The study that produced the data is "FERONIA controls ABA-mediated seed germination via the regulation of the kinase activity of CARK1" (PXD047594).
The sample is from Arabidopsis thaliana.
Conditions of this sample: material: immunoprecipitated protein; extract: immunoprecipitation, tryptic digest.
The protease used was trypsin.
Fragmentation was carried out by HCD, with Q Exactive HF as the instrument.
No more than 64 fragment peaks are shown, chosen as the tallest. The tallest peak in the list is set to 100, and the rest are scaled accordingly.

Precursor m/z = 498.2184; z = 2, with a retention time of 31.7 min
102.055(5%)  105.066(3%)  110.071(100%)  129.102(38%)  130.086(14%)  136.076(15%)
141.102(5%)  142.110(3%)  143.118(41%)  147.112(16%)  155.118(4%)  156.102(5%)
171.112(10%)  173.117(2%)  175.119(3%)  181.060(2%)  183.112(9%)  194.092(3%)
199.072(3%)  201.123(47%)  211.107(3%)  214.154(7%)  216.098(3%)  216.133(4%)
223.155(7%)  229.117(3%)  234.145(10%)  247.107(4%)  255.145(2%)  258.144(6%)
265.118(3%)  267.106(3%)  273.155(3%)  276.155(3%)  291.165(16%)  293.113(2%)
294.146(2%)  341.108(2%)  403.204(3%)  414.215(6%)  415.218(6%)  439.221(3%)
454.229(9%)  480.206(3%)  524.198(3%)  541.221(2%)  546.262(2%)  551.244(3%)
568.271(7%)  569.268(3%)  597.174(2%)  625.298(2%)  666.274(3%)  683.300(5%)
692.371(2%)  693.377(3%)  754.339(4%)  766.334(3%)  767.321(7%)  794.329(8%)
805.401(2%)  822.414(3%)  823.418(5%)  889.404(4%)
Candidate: no peptide assigned
Precursor neutral mass: 994.422 Da